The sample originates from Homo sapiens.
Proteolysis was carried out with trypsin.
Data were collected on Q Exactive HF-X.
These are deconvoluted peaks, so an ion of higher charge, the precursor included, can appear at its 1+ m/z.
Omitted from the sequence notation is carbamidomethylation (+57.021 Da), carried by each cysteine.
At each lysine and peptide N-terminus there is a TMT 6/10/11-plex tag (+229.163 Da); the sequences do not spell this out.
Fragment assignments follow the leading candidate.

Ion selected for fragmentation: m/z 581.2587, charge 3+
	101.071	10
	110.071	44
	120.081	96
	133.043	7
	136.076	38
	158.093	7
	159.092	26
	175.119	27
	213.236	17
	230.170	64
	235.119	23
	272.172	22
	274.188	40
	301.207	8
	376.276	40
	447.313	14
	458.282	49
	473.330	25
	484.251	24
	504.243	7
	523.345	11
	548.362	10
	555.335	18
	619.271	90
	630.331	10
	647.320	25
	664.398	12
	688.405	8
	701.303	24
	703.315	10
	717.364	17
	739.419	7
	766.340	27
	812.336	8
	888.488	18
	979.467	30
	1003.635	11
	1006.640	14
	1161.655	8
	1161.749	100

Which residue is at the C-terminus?
Proline, symbol P.

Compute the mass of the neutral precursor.
In daltons, 1740.754, from (m/z − 1.00728) × 3.

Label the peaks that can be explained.
101.071 → imm Q
120.081 → imm F
133.043 → imm C(cam)
230.170 → tag ion
272.172 → y2
484.251 → y4
504.243 → b2
619.271 → b3
701.303 → y6
766.340 → b4
812.336 → y7-NH3

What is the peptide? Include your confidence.
CNDFFQGCPDRP, probability 99%

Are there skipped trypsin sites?
None present.

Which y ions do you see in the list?
y2, y4 and y6.